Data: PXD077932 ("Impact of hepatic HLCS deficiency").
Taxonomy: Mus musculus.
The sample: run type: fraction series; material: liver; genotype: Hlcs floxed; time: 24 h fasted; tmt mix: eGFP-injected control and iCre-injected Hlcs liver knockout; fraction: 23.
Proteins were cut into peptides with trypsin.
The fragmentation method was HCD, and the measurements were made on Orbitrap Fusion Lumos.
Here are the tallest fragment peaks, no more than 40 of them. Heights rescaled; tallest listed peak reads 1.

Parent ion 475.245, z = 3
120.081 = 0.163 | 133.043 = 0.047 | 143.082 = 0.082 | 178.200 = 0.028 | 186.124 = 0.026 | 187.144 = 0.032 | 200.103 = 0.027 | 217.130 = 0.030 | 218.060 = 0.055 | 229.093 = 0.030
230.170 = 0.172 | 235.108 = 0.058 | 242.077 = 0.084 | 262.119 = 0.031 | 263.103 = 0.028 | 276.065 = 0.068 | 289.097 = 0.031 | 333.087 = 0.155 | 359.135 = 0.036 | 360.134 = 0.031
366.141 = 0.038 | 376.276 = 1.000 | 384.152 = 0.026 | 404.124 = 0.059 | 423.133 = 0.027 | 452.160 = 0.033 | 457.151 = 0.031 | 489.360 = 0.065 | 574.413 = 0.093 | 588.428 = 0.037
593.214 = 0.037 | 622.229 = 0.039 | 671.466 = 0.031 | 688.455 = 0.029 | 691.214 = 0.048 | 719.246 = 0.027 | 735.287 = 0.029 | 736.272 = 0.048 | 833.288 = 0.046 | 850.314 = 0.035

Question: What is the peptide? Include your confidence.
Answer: AAGC[Carbamidomethyl]DFNNVVK[TMT6plex] (very strong, 99%)

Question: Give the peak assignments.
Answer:
* 120.081 = F immonium
* 133.043 = C(cam) immonium
* 143.082 = b2
* 200.103 = b3
* 218.060 = GC[Carbamidomethyl] internal
* 229.093 = NN internal
* 230.170 = cleaved tag
* 235.108 = DF-CO internal
* 262.119 = FN internal
* 263.103 = DF internal
* 276.065 = C[Carbamidomethyl]D internal
* 289.097 = AGC[Carbamidomethyl] internal
* 333.087 = GC[Carbamidomethyl]D internal
* 360.134 = b4
* 376.276 = y1
* 404.124 = AGC[Carbamidomethyl]D internal
* 423.133 = C[Carbamidomethyl]DF internal
* 457.151 = b5-H2O
* 574.413 = y3
* 622.229 = b6
* 688.455 = y4
* 719.246 = b7-NH3
* 736.272 = b7
* 833.288 = b8-NH3
* 850.314 = b8